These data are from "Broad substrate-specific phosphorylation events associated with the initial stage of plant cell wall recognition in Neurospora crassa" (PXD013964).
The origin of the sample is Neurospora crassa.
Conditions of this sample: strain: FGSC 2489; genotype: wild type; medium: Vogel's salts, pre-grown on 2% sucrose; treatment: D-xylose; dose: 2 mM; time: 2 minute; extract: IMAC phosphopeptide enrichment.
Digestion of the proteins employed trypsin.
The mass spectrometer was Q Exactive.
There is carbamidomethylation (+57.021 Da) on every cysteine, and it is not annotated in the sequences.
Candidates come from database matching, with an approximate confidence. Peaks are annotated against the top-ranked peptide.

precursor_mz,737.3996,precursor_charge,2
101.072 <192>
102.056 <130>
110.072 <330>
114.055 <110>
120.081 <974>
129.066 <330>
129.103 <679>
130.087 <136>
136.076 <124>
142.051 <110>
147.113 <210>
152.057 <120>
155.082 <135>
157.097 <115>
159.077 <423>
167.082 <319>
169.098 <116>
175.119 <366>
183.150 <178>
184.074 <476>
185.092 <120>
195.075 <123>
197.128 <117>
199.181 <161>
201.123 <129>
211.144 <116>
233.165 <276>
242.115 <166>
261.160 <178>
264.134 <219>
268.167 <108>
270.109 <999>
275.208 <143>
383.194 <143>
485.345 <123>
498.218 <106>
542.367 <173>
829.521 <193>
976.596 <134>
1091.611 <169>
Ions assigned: 175.119 y1, 1091.611 y9, 270.109 b3, 383.194 b4, 195.075 b2-H2O, 185.092 a2, 242.115 a3, 268.167 int(PGL)
Candidates, best first:
* DPGLT(+79.97)IKPRLGAR [0.55]
* QPELRGILS(+79.97)PRK [0.10]
The evidence is split between these peptides.